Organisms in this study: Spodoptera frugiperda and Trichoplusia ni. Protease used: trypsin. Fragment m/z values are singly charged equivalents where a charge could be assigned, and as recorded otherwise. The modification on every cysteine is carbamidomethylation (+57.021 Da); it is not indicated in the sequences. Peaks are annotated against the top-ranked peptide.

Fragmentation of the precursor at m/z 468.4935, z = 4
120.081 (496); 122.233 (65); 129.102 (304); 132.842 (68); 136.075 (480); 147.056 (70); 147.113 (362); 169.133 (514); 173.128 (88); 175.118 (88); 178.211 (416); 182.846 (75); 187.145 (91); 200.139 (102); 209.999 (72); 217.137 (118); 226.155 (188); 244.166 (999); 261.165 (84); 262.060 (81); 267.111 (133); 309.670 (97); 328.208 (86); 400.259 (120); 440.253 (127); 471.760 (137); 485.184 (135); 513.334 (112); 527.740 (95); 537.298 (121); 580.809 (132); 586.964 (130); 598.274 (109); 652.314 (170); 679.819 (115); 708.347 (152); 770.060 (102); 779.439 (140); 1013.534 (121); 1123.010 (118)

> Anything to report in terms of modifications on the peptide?
Modifications to report: none.

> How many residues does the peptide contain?
Number of residues: 16.

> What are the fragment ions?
{"Imm-F": 120.08, "y1-H2O": 129.10, "Imm-Y": 136.08, "y1": 147.11, "a2": 217.14, "y2-H2O": 226.16, "y2": 244.17, "int EH": 267.11, "y4": 400.26, "y8++": 471.76, "int MEHS": 485.18, "y5": 513.33, "y10++": 580.81, "b5": 598.27, "b11++": 679.82, "y7": 779.44, "y9": 1013.53}

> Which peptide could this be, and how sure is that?
LMEHSLFAYEHLGVPK - 99%

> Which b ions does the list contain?
b5 and b11.